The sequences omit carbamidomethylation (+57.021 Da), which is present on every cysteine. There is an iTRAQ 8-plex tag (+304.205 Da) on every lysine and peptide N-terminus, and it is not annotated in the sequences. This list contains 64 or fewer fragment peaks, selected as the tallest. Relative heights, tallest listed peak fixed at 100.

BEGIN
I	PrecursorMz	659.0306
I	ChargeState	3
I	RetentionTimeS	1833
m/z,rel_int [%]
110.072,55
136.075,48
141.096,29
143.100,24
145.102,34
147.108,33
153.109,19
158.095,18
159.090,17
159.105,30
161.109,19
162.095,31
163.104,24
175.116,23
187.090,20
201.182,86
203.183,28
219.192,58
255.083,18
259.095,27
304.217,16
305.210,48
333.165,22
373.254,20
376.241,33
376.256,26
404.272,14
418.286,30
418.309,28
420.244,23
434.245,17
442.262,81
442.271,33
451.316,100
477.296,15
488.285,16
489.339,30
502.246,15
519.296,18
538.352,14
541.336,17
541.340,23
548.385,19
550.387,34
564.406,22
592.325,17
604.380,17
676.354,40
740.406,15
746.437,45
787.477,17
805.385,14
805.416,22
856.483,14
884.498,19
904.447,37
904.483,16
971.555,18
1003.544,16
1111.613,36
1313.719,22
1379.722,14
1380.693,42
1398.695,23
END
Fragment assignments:
y1 175.116
y3 373.254
y4 488.285
y6 676.354
y7 805.385
y8 904.447
b1 442.271
b2 541.340
b4 787.477
y1-NH3 158.095
immonium H 110.072
intact tag 305.210
Candidates:
- HVVFGQVVEGMDVVR	very strong, 99%
PTMs: only the fixed ones
Monoisotopic mass: 1974.0664 Da
Bonds covered: 9 of 14
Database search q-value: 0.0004
Precursor neutral mass: 1974.070 Da
Order not fixed by the main ion series: V3-F4, G5-V7, G10-M11

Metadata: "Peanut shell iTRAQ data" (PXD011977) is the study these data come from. The sample was prepared from Arachis hypogaea. Digestion was done with trypsin. The mass spectrometer used for acquisition was TripleTOF 5600.